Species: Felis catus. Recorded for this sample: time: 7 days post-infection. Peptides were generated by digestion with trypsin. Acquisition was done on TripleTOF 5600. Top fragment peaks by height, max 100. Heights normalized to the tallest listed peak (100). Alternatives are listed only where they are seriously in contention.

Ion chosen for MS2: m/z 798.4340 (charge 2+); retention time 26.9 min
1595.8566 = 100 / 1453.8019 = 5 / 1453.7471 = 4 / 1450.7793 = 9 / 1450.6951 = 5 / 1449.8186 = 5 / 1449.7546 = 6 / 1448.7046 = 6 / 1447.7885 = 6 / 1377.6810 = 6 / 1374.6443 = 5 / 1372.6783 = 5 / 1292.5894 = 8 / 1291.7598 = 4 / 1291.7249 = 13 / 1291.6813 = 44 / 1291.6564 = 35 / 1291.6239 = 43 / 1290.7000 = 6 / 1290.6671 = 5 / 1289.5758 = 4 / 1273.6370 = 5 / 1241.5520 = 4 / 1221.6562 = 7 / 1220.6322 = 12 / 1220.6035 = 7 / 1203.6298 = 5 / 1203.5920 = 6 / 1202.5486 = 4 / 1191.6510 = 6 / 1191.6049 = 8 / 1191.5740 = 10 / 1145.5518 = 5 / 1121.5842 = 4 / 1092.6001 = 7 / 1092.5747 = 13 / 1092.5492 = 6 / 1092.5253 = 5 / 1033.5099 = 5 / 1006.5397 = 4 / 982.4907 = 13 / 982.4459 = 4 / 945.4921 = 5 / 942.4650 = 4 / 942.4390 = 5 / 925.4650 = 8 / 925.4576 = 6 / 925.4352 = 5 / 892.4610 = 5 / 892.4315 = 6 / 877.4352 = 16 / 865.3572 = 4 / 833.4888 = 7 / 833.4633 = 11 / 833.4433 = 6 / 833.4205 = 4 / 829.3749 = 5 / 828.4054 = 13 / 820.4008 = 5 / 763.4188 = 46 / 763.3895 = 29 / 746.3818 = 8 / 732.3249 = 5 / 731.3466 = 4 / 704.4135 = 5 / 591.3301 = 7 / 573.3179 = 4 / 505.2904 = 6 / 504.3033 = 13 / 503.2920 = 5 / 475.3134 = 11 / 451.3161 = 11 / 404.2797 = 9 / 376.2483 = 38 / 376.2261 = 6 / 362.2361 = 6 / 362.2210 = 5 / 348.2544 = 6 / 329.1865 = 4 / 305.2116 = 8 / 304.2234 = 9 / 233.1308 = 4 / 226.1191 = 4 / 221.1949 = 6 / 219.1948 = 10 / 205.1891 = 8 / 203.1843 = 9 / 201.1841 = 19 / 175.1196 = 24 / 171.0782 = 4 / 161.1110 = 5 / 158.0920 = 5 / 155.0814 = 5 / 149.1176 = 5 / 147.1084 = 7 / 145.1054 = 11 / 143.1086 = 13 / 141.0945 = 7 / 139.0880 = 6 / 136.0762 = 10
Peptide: (+304.21)-AQSLEPYGTGLR
P(correct): 0.99
Calculated mass: 1594.8622 Da
Mass error: -5.5 ppm
Intensity explained: 37%
Bond coverage: 7 of 11
Protein match: KN motif and ankyrin repeat domain-containing protein 2 (KANK2, A0ABI7YVR2)
Location: 354-365
Precursor neutral mass: 1594.853 Da
Residues whose order the peaks leave open: P6-Y7, G8-L11
Peaks accounted for: immonium Y at 136.0762 | y1-NH3 at 158.0920 | y1 at 175.1196 | cleaved tag at 305.2116 | a1 at 348.2544 | b1 at 376.2483 | y5 at 503.2920 | b2 at 504.3033 | b3 at 591.3301 | b4 at 704.4135 | y7-NH3 at 746.3818 | y7 at 763.4188 | b5 at 833.4633 | y8 at 892.4610 | y10 at 1092.5747 | y11-NH3 at 1203.5920 | y11 at 1220.6322 | b10-H2O at 1290.6671 | b10-NH3 at 1291.6564 | precursor at 1595.8566